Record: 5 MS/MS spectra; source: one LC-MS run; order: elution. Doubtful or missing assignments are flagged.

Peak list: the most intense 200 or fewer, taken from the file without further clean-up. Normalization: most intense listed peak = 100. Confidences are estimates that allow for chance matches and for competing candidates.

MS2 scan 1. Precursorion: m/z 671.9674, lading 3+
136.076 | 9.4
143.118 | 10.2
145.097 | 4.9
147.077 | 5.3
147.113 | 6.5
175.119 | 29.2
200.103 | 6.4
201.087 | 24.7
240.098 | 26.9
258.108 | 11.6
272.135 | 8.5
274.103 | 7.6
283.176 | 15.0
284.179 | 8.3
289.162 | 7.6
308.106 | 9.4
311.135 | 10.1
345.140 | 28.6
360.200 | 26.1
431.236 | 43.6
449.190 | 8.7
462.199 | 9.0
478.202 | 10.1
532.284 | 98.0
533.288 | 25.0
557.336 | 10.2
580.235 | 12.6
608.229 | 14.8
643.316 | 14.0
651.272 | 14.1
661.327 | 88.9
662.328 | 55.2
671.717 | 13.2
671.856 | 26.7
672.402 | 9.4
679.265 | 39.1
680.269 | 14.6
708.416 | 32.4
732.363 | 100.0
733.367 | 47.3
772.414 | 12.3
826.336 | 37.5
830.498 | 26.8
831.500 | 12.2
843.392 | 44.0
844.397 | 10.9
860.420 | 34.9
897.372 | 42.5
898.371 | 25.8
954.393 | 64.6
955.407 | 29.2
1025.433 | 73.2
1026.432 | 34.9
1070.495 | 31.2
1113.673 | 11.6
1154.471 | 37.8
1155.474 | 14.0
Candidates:
  C(cam)FYHAFAGAEQAETAANR, 99%
Explained intensity: 78%
Cleavage: one end was not made by the enzyme
Annotation:
136.076: imm(Y)
175.119: y1
200.103: int QA
201.087: int AE
240.098: int EQ-H2O
258.108: int EQ
272.135: y2-NH3
289.162: y2
308.106: b2
360.200: y3
431.236: y4
449.190: b7++
532.284: y5
533.288: y5 isotope
580.235: a4
608.229: b4
643.316: y6-H2O
651.272: a5
661.327: y6
662.328: y6 isotope
679.265: b5
680.269: b5 isotope
732.363: y7
733.367: y7 isotope
826.336: b6
843.392: y8-NH3
844.397: y8-NH3 isotope
860.420: y8
897.372: b7
898.371: b7 isotope
954.393: b8
1025.433: b9
1026.432: b9 isotope
1154.471: b10
1155.474: b10 isotope

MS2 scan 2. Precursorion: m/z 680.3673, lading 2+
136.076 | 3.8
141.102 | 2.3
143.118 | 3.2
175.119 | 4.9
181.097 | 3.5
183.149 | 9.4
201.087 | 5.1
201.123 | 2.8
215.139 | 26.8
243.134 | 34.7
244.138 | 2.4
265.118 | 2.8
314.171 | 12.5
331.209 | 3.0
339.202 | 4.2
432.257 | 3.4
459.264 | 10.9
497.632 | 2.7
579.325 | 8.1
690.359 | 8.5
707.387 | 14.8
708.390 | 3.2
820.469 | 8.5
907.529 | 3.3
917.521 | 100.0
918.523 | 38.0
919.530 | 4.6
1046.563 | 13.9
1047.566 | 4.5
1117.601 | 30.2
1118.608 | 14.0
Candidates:
  IEAEPIQFTK(fo)R, 90%
Explained intensity: 91%
Annotation:
175.119: y1
201.087: int EA
215.139: a2
243.134: b2
244.138: b2 isotope
314.171: b3
331.209: y2
339.202: int PIQ
432.257: y3
459.264: y7++
579.325: y4
690.359: y5-NH3
707.387: y5
708.390: y5 isotope
820.469: y6
917.521: y7
918.523: y7 isotope
919.530: y7 2nd isotope
1046.563: y8
1047.566: y8 isotope
1117.601: y9
1118.608: y9 isotope

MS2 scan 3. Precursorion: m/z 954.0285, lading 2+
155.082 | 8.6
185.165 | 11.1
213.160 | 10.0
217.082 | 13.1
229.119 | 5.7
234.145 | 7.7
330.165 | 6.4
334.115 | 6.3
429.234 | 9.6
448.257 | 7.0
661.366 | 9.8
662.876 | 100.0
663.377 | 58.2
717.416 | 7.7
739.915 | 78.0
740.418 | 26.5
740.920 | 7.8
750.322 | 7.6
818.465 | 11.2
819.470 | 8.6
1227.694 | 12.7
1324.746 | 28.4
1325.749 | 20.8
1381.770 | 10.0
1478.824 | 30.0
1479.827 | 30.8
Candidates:
  VLDTPGPPVNVTVK(fo)EVSK, 40%
Annotation:
155.082: int PG
185.165: a2
213.160: b2
217.082: int DT
229.119: int LD
234.145: y2
330.165: int LDT
429.234: b4
448.257: int PGPPV
662.876: y12++
663.377: y12++ isotope
717.416: y6
739.915: y14++
740.418: y14++ isotope
740.920: y14++ 2nd isotope
818.465: y7
819.470: y7 isotope
1227.694: y11
1324.746: y12
1325.749: y12 isotope
1381.770: y13
1478.824: y14
1479.827: y14 isotope

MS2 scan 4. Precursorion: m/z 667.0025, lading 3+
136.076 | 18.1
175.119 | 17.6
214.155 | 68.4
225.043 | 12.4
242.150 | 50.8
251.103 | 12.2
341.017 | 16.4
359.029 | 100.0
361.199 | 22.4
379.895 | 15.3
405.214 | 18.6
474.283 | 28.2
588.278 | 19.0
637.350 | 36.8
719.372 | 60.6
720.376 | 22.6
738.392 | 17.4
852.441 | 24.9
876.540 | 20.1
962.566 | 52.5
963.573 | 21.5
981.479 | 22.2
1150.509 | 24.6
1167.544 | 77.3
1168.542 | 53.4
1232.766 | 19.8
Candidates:
  (cam)-ALYSNILGEENTYLWR, 75%
Annotation:
136.076: imm(Y)
175.119: y1
214.155: a2
242.150: b2
251.103: int YS
361.199: y2
405.214: b3
474.283: y3
588.278: b5-H2O
637.350: y4
719.372: b6
720.376: b6 isotope
738.392: y5
852.441: y6
981.479: y7
1150.509: y9-NH3
1167.544: y9
1168.542: y9 isotope

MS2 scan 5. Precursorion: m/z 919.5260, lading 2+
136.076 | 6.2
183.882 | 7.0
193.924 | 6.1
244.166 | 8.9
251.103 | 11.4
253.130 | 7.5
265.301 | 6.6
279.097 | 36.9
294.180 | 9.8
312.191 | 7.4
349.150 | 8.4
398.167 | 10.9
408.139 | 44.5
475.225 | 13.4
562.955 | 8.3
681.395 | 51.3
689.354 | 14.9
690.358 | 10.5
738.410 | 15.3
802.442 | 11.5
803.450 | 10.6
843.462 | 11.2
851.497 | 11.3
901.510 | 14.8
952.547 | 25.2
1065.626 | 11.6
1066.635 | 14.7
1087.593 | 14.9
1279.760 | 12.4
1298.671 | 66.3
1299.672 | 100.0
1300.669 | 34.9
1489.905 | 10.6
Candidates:
  NSFPITIITLGPPSK(fo)PK, 65%
  NSFPITIITLGPPS(fo)KPK, 25%
Same sequence; the site is what is uncertain.
Annotation under the best match:
244.166: y2
294.180: int PIT-H2O
312.191: int PIT
349.150: b3
681.395: y6
738.410: y7
851.497: y8
952.547: y9
1065.626: y10
1066.635: y10 isotope
1279.760: y12
1489.905: y14

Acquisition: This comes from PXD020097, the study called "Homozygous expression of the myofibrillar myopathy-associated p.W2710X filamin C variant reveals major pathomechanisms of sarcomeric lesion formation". Source species: Mus musculus. Conditions of this sample: material: soleus muscle fiber sarcoplasm, laser-microdissected; extract: tryptic digest. Peptides were generated by digestion with trypsin. MS used: Q Exactive.